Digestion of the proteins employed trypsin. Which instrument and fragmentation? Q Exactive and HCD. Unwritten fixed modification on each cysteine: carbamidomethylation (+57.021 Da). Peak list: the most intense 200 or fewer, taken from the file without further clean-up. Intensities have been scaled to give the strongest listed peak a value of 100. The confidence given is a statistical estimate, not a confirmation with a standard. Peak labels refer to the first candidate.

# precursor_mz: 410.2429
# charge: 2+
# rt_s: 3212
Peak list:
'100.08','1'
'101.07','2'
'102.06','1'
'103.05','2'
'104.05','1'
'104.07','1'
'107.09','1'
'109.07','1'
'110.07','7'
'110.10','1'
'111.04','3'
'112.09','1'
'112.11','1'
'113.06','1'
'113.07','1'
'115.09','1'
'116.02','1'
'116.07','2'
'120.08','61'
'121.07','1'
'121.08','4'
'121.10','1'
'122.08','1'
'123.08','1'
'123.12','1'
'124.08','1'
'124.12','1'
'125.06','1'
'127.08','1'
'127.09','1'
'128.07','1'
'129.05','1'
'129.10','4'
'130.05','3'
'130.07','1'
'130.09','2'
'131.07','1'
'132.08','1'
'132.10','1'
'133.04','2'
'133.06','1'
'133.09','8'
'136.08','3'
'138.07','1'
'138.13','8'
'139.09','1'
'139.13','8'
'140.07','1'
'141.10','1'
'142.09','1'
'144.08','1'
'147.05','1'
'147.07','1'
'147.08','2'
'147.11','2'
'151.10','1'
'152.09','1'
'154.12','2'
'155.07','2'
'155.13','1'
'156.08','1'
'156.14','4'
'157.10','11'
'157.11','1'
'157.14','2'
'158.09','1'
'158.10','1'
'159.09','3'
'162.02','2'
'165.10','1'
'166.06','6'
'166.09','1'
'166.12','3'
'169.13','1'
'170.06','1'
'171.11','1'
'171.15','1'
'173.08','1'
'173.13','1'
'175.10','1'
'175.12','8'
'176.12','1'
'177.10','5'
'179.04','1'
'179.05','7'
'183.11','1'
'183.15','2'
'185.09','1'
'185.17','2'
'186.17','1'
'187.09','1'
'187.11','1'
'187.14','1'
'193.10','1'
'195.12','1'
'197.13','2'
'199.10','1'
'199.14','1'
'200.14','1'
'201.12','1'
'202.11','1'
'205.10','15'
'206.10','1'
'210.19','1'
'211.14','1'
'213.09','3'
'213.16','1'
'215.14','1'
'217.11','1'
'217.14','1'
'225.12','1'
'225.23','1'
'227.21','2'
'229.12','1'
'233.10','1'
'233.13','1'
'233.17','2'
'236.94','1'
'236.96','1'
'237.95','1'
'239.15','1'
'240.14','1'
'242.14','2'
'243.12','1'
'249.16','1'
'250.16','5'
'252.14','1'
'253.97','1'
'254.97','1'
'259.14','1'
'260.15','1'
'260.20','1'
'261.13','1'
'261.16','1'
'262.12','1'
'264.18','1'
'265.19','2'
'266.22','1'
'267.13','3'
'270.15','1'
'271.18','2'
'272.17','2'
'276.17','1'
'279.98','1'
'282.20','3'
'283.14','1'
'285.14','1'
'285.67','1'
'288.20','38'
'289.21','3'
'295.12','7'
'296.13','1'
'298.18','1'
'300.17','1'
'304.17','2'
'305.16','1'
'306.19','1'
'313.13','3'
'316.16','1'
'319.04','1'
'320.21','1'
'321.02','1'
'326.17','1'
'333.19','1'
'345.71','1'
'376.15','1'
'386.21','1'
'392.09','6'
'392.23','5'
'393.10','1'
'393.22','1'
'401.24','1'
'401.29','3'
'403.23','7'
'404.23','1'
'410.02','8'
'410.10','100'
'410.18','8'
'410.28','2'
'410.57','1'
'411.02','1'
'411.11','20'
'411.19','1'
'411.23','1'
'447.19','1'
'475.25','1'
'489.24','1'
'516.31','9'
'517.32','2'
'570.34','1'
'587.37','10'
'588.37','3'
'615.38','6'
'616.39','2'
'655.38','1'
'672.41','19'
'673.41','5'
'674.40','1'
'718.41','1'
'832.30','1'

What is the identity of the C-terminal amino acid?
Arginine, written R.

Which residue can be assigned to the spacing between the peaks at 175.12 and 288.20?
The peaks are 113.08 apart, matching leucine or isoleucine (L/I) with residue mass 113.08.

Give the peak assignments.
y1+ +R = 175.12 | y2+ +I = 288.20 | y3+ +D = 403.23 | y4+ +I = 516.31 | y5+ +V = 615.38 | y6+ +G = 672.41 | b2+ +FG = 205.10 | b3+ +V = 304.17 | y1-H2O+ = 157.11 | y1-NH3+ = 158.09 | y2-NH3+ = 271.18 | y6-NH3+ = 655.38 | b2-H2O+ = 187.09 | a2+ = 177.10 | a3+ = 276.17 | internal GV-CO = 129.10 | internal GV = 157.10 | internal VI-CO = 185.17 | internal ID-CO = 201.12 | internal VI = 213.16 | internal ID = 229.12 | immonium R-NH3 = 112.09 | immonium F = 120.08 | immonium F isotope = 121.08 | y1+ isotope = 176.12 | internal VI-CO isotope = 186.17 | b2+ isotope = 206.10 | y2+ isotope = 289.21 | y3+ isotope = 404.23 | y4+ isotope = 517.32 | y5+ isotope = 616.39 | y6+ isotope = 673.41

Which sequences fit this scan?
FGVIDIR, 0.99

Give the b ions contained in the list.
b2 and b3.

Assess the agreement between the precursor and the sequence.
Error in ppm: +7.6 (calculated m/z 410.2398).

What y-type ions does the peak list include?
y1, y2, y3, y4, y5 and y6.

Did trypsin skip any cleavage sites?
None present.